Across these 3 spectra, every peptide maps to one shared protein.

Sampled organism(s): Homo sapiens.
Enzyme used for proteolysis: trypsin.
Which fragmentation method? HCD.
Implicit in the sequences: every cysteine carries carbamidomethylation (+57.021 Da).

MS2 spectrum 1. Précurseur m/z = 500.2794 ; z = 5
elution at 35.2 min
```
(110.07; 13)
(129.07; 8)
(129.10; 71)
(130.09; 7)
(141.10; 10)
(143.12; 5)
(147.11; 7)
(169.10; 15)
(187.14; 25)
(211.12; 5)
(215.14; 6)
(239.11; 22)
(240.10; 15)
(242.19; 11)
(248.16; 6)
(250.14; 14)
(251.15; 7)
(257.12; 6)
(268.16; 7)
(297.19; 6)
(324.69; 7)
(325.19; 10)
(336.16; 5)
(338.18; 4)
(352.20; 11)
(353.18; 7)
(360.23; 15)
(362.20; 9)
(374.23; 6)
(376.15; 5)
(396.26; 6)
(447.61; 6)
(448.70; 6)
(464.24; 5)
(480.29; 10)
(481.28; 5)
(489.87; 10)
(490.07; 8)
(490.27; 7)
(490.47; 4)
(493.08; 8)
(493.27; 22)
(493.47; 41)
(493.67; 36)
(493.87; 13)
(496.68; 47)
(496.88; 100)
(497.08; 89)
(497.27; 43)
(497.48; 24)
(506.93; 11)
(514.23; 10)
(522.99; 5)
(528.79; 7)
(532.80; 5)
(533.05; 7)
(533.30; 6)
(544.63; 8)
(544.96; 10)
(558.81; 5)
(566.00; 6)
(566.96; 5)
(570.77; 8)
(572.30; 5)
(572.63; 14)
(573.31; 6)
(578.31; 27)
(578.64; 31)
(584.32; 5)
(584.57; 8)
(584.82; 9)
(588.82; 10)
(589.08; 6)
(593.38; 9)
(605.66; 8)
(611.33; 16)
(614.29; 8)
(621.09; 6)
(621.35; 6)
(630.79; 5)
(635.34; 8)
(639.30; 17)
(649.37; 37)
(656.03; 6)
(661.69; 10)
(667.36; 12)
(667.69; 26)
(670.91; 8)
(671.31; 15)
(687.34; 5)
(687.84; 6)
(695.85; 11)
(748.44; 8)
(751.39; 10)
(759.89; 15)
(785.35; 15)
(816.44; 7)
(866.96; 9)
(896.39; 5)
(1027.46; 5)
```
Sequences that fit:
* QQIKPAVTIKLHLNQNGDHNTK, 0.99
Peak identities: 110.07 -> immonium H, 129.10 -> y1-18, 130.09 -> y1-17, 141.10 -> internal-PA-28, 147.11 -> y1, 169.10 -> internal-PA, 187.14 -> internal-TI-28, 215.14 -> internal-TI, 239.11 -> b2-18, 240.10 -> b2-17, 242.19 -> internal-IK, 248.16 -> y2, 250.14 -> y4(2+), 251.15 -> internal-LH, 257.12 -> b2, 268.16 -> internal-PAV, 297.19 -> internal-KPA, 324.69 -> b6-18(2+), 325.19 -> b6-17(2+), 336.16 -> y6(2+), 352.20 -> b3-18, 353.18 -> b3-17, 362.20 -> y3, 374.23 -> b7-18(2+), 396.26 -> internal-KPAV, 448.70 -> y8-17(2+), 464.24 -> y12(3+), 480.29 -> b4-18, 481.28 -> b4-17, 496.68 -> precursor-18(5+), 496.88 -> precursor-17(5+), 497.08 -> precursor-17(5+) isotope, 497.27 -> precursor-17(5+) 2nd isotope, 497.48 -> precursor-17(5+) 3rd isotope, 506.93 -> y13(3+), 514.23 -> y9(2+), 544.63 -> y14(3+), 544.96 -> y14(3+) isotope, 570.77 -> y10(2+), 578.31 -> y15(3+), 578.64 -> y15(3+) isotope, 611.33 -> y16(3+), 614.29 -> y5, 630.79 -> y11-17(2+), 639.30 -> y11(2+), 649.37 -> b6-17, 667.36 -> y18(3+), 667.69 -> y18(3+) isotope, 670.91 -> b12-17(2+), 671.31 -> y6, 687.34 -> y12-17(2+), 687.84 -> y12-17(2+) isotope, 695.85 -> y12(2+), 748.44 -> b7-17, 751.39 -> y13-17(2+), 759.89 -> y13(2+), 785.35 -> y7, 816.44 -> y14(2+), 866.96 -> y15(2+), 896.39 -> y8-17, 1027.46 -> y9

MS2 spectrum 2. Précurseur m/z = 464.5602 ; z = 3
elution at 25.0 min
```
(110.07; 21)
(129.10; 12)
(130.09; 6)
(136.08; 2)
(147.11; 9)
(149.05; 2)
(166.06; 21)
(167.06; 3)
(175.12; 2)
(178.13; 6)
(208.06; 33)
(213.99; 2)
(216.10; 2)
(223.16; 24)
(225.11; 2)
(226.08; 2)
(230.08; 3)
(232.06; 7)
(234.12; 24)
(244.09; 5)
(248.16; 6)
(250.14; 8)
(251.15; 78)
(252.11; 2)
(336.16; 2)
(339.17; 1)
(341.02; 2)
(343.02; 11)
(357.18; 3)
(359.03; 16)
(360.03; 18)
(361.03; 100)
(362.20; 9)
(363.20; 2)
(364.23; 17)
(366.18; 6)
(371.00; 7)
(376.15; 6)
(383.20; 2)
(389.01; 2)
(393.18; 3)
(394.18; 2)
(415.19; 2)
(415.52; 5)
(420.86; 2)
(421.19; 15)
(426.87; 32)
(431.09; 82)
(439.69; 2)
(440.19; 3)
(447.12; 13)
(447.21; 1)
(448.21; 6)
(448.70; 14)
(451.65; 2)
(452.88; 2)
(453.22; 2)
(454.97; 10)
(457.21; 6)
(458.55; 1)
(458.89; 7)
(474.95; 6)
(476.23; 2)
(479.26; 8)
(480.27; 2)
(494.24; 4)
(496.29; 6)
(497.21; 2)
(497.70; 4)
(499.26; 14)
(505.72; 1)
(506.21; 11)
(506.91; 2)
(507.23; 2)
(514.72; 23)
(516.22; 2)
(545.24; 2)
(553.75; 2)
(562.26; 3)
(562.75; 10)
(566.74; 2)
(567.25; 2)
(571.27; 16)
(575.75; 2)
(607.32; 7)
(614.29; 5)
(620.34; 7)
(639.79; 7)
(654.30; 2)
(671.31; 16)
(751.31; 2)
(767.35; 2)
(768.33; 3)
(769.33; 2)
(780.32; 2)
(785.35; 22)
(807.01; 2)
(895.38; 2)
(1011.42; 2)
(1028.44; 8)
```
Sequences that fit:
* LHLN[Deamidated]QNGDHNTK, 0.98
Peak identities: 110.07 -> immonium H, 129.10 -> y1-18, 130.09 -> y1-17, 147.11 -> y1, 216.10 -> internal-NT, 223.16 -> a2, 244.09 -> internal-N[Deamidated]Q, 248.16 -> y2, 250.14 -> y4(2+), 251.15 -> b2, 252.11 -> internal-HN, 336.16 -> y6(2+), 357.18 -> internal-LN[Deamidated]Q, 362.20 -> y3, 364.23 -> b3, 366.18 -> internal-HLN[Deamidated], 393.18 -> y7(2+), 426.87 -> y11(3+), 447.21 -> b8(2+), 448.21 -> y8-18(2+), 448.70 -> y8-17(2+), 457.21 -> y8(2+), 458.55 -> precursor-18(3+), 458.89 -> precursor-17(3+), 479.26 -> b4, 494.24 -> internal-HLN[Deamidated]Q, 499.26 -> y4, 505.72 -> y9-18(2+), 506.21 -> y9-17(2+), 507.23 -> b9-17(2+), 514.72 -> y9(2+), 562.26 -> y10-18(2+), 562.75 -> y10-17(2+), 571.27 -> y10(2+), 607.32 -> b5, 614.29 -> y5, 639.79 -> y11(2+), 671.31 -> y6, 767.35 -> y7-18, 768.33 -> y7-17, 785.35 -> y7, 1011.42 -> y9-17, 1028.44 -> y9

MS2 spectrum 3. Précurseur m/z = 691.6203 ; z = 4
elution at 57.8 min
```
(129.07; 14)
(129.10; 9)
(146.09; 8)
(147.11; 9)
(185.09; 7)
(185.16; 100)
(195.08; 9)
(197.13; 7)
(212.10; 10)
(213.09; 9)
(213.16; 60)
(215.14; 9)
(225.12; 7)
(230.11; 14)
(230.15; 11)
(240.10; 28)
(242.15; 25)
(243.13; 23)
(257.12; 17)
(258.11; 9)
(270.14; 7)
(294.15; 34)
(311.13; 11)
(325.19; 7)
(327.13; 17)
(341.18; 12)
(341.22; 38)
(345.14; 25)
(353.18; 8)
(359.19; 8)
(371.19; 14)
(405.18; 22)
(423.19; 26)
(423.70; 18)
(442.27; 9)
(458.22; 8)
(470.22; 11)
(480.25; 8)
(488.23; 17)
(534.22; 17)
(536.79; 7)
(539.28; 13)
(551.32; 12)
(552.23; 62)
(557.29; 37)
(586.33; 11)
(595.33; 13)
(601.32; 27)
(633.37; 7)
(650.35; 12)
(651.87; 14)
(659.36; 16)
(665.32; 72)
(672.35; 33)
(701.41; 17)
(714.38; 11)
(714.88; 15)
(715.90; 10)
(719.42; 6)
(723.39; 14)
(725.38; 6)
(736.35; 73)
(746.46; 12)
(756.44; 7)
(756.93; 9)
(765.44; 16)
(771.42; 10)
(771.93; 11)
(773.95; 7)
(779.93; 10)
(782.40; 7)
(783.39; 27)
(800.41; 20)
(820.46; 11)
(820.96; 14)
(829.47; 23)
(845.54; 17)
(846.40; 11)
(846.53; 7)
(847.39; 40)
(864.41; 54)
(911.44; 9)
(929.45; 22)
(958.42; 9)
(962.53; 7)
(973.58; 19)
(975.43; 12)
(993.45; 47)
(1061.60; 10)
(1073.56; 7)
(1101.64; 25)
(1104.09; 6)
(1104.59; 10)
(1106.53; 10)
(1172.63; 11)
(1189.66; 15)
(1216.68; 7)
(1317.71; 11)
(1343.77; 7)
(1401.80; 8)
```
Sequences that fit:
* VLQTDPATLLHLVQQLEQALEEM[Oxidation]K, 0.99
Peak identities: 129.10 -> y1-18, 147.11 -> y1, 185.09 -> internal-DP-28, 185.16 -> a2, 197.13 -> internal-TL-18, 212.10 -> internal-QT-18, 213.09 -> internal-DP, 213.16 -> b2, 215.14 -> internal-TL, 225.12 -> internal-LE-18, 230.11 -> internal-QT, 230.15 -> y2-64, 240.10 -> internal-EQ-18, 242.15 -> internal-LQ, 243.13 -> internal-LE, 257.12 -> internal-QQ, 258.11 -> internal-EQ, 270.14 -> internal-PAT, 294.15 -> y2, 327.13 -> internal-QTD-18, 341.22 -> b3, 345.14 -> internal-QTD, 353.18 -> internal-QLE-18, 359.19 -> y3-64, 371.19 -> internal-QLE, 405.18 -> y3-18, 423.19 -> y3, 423.70 -> y7-18(2+), 458.22 -> internal-LQTD, 488.23 -> y4-64, 534.22 -> y4-18, 539.28 -> b5-18, 552.23 -> y4, 557.29 -> b5, 586.33 -> b11-18(2+), 595.33 -> b11(2+), 601.32 -> y5-64, 633.37 -> internal-PATLLH, 651.87 -> b12(2+), 665.32 -> y5, 672.35 -> y6-64, 701.41 -> b13(2+), 725.38 -> b7, 736.35 -> y6, 756.44 -> b14-18(2+), 756.93 -> b14-17(2+), 765.44 -> b14(2+), 800.41 -> y7-64, 820.46 -> b15-18(2+), 820.96 -> b15-17(2+), 829.47 -> b15(2+), 846.40 -> y7-18, 847.39 -> y7-17, 864.41 -> y7, 929.45 -> y8-64, 993.45 -> y8, 1104.09 -> y19(2+), 1104.59 -> y19(2+) isotope, 1106.53 -> y9, 1172.63 -> b11-17, 1189.66 -> b11, 1401.80 -> b13

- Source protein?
  COMM domain-containing protein 2 (COMMD2, Q86X83).

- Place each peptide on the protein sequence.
  QQIKPAVTIKLHLNQNGDHNTK (142-163), LHLNQNGDHNTK (152-163), VLQTDPATLLHLVQQLEQALEEMK (164-187).

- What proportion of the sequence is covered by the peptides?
  Coverage: 46 of 199 residues, 23%.